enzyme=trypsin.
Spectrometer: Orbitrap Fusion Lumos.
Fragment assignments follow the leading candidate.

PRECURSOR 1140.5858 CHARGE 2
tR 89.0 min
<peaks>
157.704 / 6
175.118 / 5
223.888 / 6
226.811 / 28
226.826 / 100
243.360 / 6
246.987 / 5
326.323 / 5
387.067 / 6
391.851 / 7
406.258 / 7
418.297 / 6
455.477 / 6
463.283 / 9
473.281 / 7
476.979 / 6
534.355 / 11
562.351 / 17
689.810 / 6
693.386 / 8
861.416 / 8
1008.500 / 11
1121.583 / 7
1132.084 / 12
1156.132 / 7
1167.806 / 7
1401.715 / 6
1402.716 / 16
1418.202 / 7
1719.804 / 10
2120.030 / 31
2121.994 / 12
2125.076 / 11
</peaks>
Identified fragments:
| m/z | ion |
|---|---|
| 175.118 | y1 |
| 406.258 | b1 |
| 463.283 | b2 |
| 473.281 | y4 |
| 534.355 | a3 |
| 562.351 | b3 |
| 693.386 | b4 |
| 861.416 | y7 |
| 1008.500 | b7 |
| 1121.583 | b8 |
| 1132.084 | p-NH3++ |
| 1401.715 | y12 |
| 1402.716 | b11-NH3 |
Putative peptide: (tmtpro)-TGVMADEIAQVMQENLAR, probability 99%
Formula: C89[13C]7H163N25[15N]2O32S2 | Calculated mass: 2279.1574 Da | Precursor mass error: -0.2 ppm | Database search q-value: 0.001 | Measured neutral mass: 2279.157 Da